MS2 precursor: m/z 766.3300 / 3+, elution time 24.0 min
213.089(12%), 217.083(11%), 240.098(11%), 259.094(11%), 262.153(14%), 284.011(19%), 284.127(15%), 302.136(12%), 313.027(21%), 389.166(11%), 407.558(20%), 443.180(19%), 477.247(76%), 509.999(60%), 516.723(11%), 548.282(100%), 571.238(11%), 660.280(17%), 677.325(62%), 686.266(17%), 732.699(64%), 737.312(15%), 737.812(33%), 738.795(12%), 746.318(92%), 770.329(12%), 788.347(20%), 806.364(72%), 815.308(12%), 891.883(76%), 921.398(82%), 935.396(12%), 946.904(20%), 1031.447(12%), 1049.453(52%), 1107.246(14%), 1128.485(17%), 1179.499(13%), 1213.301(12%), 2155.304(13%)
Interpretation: LSENSSSTPSEEQDEEASQSR - 90%
PTMs: none
Molecular formula: C88H141N27O45
Explained intensity: 60%
From protein: Spermatogenesis-associated protein 13 (SPATA13, Q96N96)
Organism: Homo sapiens
Residues whose order the peaks leave open: L1-T8, P9-E12, D14-E15, S18-Q19, S20-R21
Matched peaks: 217.08 internal SE | 259.09 internal EE | 262.15 y2 | 443.18 internal PSEE | 477.25 y4 | 516.72 y9-NH3(2+) | 548.28 y5 | 571.24 internal PSEEQ | 677.33 y6 | 686.27 internal PSEEQD | 737.31 y13-H2O(2+) | 737.81 y13-NH3(2+) | 746.32 y13(2+) | 788.35 b8-H2O | 806.36 b8 | 921.40 y8 | 1031.45 y9-H2O | 1049.45 y9

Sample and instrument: The biological material was derived from Homo sapiens. Fragmentation was carried out by HCD.